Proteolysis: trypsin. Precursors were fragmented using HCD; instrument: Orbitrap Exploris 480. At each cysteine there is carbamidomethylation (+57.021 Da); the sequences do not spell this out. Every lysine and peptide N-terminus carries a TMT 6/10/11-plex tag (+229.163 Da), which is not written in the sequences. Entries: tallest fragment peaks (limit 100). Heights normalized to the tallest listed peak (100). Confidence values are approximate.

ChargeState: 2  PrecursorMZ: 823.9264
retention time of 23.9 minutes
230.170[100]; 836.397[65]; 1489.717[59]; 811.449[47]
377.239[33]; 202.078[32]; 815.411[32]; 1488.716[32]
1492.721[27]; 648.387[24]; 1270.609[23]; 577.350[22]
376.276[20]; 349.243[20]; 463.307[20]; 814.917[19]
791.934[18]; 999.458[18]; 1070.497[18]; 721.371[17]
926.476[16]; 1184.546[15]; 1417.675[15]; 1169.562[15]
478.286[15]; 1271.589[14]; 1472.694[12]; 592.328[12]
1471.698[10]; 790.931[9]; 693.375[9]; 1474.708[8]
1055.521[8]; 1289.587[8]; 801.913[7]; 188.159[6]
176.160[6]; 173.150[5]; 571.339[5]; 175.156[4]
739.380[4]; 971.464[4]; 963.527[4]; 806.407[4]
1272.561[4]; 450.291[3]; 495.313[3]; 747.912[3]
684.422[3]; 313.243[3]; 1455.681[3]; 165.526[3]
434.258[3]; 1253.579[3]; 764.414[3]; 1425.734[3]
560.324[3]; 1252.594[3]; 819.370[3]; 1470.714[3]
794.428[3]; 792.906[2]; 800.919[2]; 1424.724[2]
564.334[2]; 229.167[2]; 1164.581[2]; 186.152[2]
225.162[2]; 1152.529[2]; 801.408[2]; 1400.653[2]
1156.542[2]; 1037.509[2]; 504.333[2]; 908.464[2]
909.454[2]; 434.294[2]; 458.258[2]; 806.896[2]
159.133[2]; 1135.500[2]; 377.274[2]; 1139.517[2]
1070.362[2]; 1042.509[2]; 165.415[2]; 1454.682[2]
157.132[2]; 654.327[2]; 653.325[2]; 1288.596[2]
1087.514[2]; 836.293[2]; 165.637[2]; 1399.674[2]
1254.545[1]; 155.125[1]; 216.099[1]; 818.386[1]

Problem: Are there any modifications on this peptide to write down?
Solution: Modifications to report: none.

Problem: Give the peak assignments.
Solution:
ion	m/z
intact tag	230.170
b5+	836.397
y5+	811.449
b1+	377.239
precursor-NH3++	815.411
y4+	648.387
y9+	1270.609
y3+	577.350
y1+	376.276
a1+	349.243
y2+	463.307
precursor-H2O++	814.917
b6+	999.458
b7+	1070.497
b4+	721.371
y6+	926.476
b8+	1184.546
y8+	1169.562
b2+	478.286
b3+	592.328
a4+	693.375
y7+	1055.521
a6+	971.464
a2+	450.291
y3-NH3+	560.324
y9-H2O+	1252.594
b5-NH3+	819.370
y5-NH3+	794.428
a3+	564.334
y8-NH3+	1152.529
a8+	1156.542
y7-H2O+	1037.509
y6-H2O+	908.464
y6-NH3+	909.454
a7+	1042.509
b9-NH3+	1254.545
int. TN	216.099
b5-H2O+	818.386

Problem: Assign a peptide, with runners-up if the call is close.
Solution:
1. FTNEDYANSK (very high)

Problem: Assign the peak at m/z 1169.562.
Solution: m/z 1169.562 = y8+; the last 8 residues (NEDYANSK), charge 1+.